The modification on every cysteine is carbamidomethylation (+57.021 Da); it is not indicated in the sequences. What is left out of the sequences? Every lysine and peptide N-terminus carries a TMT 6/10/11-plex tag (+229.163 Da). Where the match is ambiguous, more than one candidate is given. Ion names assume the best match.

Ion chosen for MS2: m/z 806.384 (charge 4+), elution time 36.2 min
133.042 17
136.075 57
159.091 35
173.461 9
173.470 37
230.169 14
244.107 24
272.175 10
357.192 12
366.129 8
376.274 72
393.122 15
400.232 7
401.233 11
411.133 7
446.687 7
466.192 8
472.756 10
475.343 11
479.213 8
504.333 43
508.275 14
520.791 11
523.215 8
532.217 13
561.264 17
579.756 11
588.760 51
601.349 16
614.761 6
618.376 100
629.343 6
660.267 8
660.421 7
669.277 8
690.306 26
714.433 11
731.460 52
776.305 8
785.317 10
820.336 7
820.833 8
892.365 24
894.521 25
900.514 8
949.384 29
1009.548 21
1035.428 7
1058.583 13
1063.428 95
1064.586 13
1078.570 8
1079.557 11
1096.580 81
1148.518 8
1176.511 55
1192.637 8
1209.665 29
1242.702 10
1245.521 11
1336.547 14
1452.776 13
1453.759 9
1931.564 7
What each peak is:
y1 +K 376.274
y2 +Q 504.333
y3 +N 618.376
y4 +L 731.460
y5 +Y 894.521
y6 +D 1009.548
y7 +S 1096.580
y8 +I 1209.665
y10 +GW 1452.776
b2 +GN 401.233
b3 +C 561.264
b4 +E 690.306
b6 +DS 892.365
b7 +G 949.384
b8 +N 1063.428
b9 +L 1176.511
b10 +C 1336.547
y3-NH3 601.349
y4-NH3 714.433
y7-H2O 1078.570
y7-NH3 1079.557
y8-NH3 1192.637
a8 1035.428
a9 1148.518
internal-GW 244.107
internal-LGW 357.192
internal-SDY 366.129
internal-CYS-H2O 393.122
internal-CYS 411.133
internal-ISDY 479.213
C(cam) immonium 133.042
Y immonium 136.075
W immonium 159.091
intact tag 230.169
Sequences that fit:
#1 GNCEDSGNLCYSALGWISDYLNQK | 99%
Modifications: only the fixed ones | Monoisotopic mass: 3221.5163 Da | Cleavages seen: 17 of 23 | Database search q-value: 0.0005 | Organism: Chaetomium thermophilum | Observed mass: 3221.507 Da

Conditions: Species: Thermochaetoides thermophila. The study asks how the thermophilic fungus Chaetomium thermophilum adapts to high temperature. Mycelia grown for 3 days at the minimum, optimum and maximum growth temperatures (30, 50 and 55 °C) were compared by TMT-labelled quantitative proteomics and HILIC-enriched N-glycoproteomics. Experimental condition: strain: CGMCC 3.17990; material: mycelium; medium: CCM medium; time: 3 days growth; temperature: 30, 50 and 55 °C mixed in one TMT set; fraction: 11. The peptides result from digestion with trypsin. Fragmentation was carried out by HCD, with Q Exactive Plus as the instrument.